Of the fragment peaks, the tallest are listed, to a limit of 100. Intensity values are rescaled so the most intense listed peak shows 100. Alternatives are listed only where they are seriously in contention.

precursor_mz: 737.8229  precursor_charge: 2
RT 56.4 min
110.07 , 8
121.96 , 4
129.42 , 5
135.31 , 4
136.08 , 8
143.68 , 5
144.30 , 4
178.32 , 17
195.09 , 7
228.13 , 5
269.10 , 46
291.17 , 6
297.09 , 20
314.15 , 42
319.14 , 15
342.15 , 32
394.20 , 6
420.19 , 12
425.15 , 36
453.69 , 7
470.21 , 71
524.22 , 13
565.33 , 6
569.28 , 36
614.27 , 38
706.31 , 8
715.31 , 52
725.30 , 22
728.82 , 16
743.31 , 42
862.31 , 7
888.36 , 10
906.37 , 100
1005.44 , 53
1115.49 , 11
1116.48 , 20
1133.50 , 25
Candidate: C[+125.0477]IQVYEGHTHY
ID confidence: 0.99
Modifications: N-ethylmaleimide on C1
Formula: C66H91N17O20S
Precursor mass error: -2.3 ppm
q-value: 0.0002
Neutral mass: 1473.631 Da
Cleavage: one end was not made by the enzyme
Order taken from the database: C1-I2, G7-H8, H10-Y11
Marked peaks: Imm-H = 110.07 | Imm-Y = 136.08 | internal QV = 228.13 | a2 = 314.15 | y2 = 319.14 | b2 = 342.15 | y3 = 420.19 | y7²⁺ = 453.69 | b3 = 470.21 | b4 = 569.28 | y5 = 614.27 | b5-NH3 = 715.31 | y6-H2O = 725.30 | precursor-H2O²⁺ = 728.82 | y6 = 743.31 | y7-H2O = 888.36 | y7 = 906.37 | y8 = 1005.44 | y9-H2O = 1115.49 | y9-NH3 = 1116.48 | y9 = 1133.50

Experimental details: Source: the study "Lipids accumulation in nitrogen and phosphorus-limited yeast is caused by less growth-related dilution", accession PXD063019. Species in the dataset: Yarrowia lipolytica and Rhodotorula toruloides. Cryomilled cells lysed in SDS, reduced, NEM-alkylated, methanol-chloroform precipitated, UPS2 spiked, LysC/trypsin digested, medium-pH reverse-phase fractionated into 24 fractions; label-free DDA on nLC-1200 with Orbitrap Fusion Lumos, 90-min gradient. Conditions of this sample: strain: IFO0880; material: cells; method: label-free data-dependent acquisition, Orbitrap Fusion Lumos. Protease: trypsin. Fragmented using HCD.